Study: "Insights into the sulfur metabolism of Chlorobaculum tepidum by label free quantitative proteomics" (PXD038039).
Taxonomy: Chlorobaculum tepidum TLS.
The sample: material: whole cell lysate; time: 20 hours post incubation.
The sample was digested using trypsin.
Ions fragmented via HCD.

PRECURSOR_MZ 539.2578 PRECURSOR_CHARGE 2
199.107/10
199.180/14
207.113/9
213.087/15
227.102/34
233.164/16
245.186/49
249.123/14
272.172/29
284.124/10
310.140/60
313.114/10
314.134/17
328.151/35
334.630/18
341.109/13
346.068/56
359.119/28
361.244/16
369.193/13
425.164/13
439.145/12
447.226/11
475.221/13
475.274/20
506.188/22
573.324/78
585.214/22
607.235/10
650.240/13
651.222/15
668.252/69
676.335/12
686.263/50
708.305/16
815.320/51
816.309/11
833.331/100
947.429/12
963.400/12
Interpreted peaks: b7 = 833.33, b6-H2O = 668.25, internal PET-H2O = 310.14, b7-H2O = 815.32, b6 = 686.26, y2 = 245.19, internal PET = 328.15, b3 = 359.12, b5 = 585.21, internal PETF = 475.22, b3-H2O = 341.11, b4-NH3 = 439.15, b7-NH3 = 816.31
Candidate: QDDPETFIL
Posterior probability: 0.99
Modifications: none
Molecular formula: C48H72N10O18
Calculated mass: 1076.5026 Da
Precursor error: -1.4 ppm
Explained intensity: 50%
Bonds covered: 4 of 8
Precursor neutral mass: 1076.501 Da